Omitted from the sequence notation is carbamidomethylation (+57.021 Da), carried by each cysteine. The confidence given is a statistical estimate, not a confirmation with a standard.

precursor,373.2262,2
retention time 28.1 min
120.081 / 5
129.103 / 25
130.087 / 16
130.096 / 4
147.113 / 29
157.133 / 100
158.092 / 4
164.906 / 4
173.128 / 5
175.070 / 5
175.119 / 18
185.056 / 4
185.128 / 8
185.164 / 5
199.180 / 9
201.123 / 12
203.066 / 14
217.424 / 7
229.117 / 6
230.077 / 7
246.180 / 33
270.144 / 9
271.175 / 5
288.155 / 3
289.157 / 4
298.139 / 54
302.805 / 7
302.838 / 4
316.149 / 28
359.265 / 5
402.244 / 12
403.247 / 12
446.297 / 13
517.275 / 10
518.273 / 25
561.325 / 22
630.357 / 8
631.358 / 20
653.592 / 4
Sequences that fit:
1) AIDSLVK | confident, 99%
Mods: none
Molecular formula: C33H60N8O11
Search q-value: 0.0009
Source protein: 2-dehydro-3-deoxyphosphooctonate aldolase (kdsA, B4EVS0)
Stretches of unproven order: A1-I2
Identified fragments:
129.103	y1-H2O
130.087	y1-NH3
147.113	y1
157.133	a2
185.128	b2
246.180	y2
298.139	int(IDS-H2O)
316.149	int(IDS)
359.265	y3
446.297	y4
561.325	y5

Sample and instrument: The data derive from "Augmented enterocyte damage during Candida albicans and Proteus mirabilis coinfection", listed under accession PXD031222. Species listed for the study: Candida albicans and Proteus mirabilis HI4320. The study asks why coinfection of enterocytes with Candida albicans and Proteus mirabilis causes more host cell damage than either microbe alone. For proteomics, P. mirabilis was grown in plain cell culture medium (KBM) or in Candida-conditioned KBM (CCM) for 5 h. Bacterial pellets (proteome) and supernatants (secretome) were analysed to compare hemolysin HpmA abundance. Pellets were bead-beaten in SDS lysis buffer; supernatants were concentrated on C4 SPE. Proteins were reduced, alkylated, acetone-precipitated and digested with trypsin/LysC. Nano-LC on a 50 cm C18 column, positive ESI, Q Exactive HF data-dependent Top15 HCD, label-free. The proteins were cleaved with trypsin. Measurements were performed with Q Exactive HF as the instrument.